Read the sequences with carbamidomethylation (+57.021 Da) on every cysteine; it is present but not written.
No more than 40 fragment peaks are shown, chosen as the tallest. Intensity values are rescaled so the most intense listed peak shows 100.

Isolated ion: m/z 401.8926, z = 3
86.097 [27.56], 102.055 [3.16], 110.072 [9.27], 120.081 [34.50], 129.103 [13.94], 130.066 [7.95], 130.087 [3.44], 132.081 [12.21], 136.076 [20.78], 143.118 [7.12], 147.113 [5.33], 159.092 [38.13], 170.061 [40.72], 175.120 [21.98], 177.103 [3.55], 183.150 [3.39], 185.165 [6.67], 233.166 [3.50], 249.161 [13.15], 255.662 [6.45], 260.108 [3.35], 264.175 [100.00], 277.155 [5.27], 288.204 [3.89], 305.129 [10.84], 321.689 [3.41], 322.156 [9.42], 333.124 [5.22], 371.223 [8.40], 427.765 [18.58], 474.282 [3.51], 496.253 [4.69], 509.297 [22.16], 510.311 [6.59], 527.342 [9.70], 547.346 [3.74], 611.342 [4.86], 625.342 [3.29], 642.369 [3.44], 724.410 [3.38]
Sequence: WYIVDPVRR
Chance of being right: 0.99
PTMs: none | Calculated mass: 1202.6560 Da | Precursor error: -0.0 ppm | Share of listed intensity explained: 62% | Bonds covered: 6 of 8
Peaks accounted for: imm L/I at 86.097 | imm Y at 136.076 | imm W at 159.092 | y1 at 175.120 | internal YI-CO at 249.161 | y4-NH3 2+ at 255.662 | y4 2+ at 264.175 | internal YI at 277.155 | y5 2+ at 321.689 | a2 at 322.156 | y6 2+ at 371.223 | y7 2+ at 427.765 | y8 2+ at 509.297 | y4-NH3 at 510.311 | y4 at 527.342 | y5-NH3 at 625.342 | y5 at 642.369 | y6-NH3 at 724.410

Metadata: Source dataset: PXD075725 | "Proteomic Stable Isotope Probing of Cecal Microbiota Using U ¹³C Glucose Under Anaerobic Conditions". Sample conditions: organism: mouse cecal microbiota; treatment: 100% U-13C glucose labelling; medium: deoxygenated M9 medium with 0.3 g/L sodium thioglycolate; setting: anaerobic incubation. The proteins were cleaved with trypsin. The mass spectrometer used was Orbitrap Fusion Lumos, with HCD as the fragmentation method.